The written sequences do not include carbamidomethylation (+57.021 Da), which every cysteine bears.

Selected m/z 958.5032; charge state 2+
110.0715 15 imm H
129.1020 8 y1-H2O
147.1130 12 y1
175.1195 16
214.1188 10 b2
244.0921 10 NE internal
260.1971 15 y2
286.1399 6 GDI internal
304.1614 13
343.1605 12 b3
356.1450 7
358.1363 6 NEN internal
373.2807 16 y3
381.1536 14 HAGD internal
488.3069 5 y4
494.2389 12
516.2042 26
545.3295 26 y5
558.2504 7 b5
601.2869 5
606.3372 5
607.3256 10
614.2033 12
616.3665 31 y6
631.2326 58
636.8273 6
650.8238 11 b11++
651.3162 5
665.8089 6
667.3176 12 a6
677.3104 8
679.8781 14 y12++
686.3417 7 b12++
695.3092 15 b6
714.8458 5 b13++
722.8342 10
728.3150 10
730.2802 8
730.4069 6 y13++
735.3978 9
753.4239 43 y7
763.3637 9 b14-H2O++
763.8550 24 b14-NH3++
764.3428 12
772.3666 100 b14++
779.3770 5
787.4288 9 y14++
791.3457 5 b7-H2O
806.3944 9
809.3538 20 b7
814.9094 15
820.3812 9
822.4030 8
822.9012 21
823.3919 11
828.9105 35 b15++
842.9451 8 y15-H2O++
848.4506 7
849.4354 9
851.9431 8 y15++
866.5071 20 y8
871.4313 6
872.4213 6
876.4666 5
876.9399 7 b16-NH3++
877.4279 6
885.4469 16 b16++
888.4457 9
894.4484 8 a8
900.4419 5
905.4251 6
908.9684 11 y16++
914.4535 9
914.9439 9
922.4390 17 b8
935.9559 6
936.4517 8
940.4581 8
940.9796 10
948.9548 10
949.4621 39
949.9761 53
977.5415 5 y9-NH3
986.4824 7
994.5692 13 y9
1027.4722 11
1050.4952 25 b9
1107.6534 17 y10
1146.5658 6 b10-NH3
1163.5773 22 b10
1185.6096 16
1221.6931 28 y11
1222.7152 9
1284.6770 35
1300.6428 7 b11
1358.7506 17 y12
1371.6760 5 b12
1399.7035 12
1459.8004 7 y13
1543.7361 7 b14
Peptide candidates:
* VNENTHNLQIHAGDILK [0.99]
Mods: none
Cleavages seen: 16 of 16

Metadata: Experimental condition: run type: standard. Precursor fragmentation: HCD. These are synthetic peptides, not a digest.